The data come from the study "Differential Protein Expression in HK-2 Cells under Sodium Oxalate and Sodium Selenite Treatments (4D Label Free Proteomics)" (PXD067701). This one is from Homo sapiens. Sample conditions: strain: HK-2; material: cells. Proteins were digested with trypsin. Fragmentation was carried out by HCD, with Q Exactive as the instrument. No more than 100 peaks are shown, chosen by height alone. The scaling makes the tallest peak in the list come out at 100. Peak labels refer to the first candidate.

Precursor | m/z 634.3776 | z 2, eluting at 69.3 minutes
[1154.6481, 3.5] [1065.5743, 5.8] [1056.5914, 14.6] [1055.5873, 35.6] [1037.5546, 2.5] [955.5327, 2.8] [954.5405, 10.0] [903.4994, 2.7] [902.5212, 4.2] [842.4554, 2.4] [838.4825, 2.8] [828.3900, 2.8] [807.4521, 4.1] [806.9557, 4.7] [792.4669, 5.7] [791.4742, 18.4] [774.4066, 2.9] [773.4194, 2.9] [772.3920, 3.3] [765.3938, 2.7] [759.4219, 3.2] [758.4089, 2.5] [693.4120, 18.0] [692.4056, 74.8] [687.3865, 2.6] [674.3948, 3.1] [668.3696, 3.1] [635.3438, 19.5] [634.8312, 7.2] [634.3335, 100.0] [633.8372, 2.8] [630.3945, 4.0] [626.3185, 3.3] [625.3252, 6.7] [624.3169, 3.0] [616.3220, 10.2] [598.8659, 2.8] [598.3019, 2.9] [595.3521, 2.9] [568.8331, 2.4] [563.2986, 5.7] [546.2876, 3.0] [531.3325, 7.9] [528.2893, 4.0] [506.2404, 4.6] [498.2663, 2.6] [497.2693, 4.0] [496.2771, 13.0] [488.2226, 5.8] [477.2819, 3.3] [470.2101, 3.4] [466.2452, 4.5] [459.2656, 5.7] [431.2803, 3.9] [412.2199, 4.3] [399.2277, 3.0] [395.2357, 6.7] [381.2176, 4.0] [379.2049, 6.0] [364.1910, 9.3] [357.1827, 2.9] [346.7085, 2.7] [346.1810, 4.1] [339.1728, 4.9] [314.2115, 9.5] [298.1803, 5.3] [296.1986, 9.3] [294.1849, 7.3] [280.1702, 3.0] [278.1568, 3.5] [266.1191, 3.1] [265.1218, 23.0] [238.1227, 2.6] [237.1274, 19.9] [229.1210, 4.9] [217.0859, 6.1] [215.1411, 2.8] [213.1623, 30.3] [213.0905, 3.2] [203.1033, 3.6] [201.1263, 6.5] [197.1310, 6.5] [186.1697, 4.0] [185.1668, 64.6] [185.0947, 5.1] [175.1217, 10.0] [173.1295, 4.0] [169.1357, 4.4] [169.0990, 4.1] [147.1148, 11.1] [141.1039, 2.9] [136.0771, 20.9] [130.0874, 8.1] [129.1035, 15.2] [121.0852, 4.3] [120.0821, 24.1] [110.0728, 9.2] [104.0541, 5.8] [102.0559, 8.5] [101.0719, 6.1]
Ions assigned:
147.11,y1
294.18,y2
395.24,y3
496.28,y4
595.35,y5
298.18,y5^2
692.41,y6
346.71,y6^2
791.47,y7
954.54,y8
1055.59,y9
1154.65,y10
213.16,b2
314.21,b3
477.28,b4
129.10,y1-H2O
130.09,y1-NH3
674.39,y6-H2O
568.83,y10-H2O^2
296.20,b3-H2O
459.27,b4-H2O
185.17,a2
169.14,int VP-CO
173.13,int VT-CO
185.09,int TT-H2O
197.13,int VP
201.13,int VT
203.10,int TT
237.13,int TY-CO
265.12,int TY
346.18,int VTY-H2O
364.19,int VTY
399.23,int PVTT
120.08,imm(F)
136.08,imm(Y)
121.09,imm(F)+i
186.17,a2+i
693.41,y6+i
1056.59,y9+i
Best match: LVTYVPVTTFK
Confidence in the match: 99%
Mods: none
Calculated mass: 1266.7224 Da
Precursor mass error: +14.4 ppm
Matched intensity: 58%
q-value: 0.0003
Protein's organism: Homo sapiens
Specificity: one end was not made by the enzyme
Residues whose order the peaks leave open: none